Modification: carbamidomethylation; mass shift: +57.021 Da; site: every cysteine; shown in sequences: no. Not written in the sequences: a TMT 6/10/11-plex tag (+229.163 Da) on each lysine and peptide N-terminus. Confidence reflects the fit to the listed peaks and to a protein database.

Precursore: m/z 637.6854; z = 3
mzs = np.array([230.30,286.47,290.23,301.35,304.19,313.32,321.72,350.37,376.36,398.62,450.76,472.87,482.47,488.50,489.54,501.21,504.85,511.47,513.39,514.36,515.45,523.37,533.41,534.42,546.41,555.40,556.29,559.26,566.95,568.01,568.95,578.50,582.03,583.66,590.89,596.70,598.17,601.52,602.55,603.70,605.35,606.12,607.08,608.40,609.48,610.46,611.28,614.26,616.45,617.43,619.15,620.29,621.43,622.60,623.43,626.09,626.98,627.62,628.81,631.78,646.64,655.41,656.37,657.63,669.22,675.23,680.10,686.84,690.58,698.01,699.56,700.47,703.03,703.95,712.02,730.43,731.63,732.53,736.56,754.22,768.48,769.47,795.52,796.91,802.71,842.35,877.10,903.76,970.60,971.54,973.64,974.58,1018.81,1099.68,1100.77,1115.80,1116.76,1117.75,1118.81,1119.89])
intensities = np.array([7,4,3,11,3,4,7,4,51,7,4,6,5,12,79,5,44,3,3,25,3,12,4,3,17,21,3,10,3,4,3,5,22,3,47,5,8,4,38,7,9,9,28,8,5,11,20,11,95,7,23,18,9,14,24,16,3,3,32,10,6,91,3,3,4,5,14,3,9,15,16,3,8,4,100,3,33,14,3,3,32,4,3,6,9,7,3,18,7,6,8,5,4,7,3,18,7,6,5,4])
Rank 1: M[Oxidation]HQGPPDTAEIIK [99%]
Modifications: oxidation on M1 | Calculated monoisotopic mass: 1910.0337 Da | Intensity explained: 53% | Neutral mass: 1910.034 Da | Peptide ends: one end was not made by the enzyme
Labelled peaks:
mz,ion
376.36,y(1)
489.54,y(2)
504.85,b(7)++
514.36,b(2)
515.45,b(2) isotope
546.41,b(8)-H2O++
555.40,b(8)++
582.03,b(9)-H2O++
590.89,b(9)++
602.55,y(3)
603.70,y(3) isotope
607.08,y(9)++
631.78,precursor-H2O+++
655.41,b(10)++
690.58,y(11)-H2O++
699.56,b(4) or y(11)++
703.03,b(11)-H2O++
712.02,b(11)++
731.63,y(4)
732.53,y(4) isotope
802.71,y(5)
903.76,y(6)
1018.81,y(7)
1115.80,y(8)
1116.76,y(8) isotope

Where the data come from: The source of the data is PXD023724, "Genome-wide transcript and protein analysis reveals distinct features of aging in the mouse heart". Biological source: Mus musculus. Conditions of this sample: strain: Diversity Outbred; material: heart; mixed in run: 10 mice of ages 6, 12 and 18 months, both sexes. Proteins were proteolysed with trypsin. How were the spectra acquired? On Orbitrap Fusion, using CID. The fragment scans are low resolution (about ±0.5 m/z).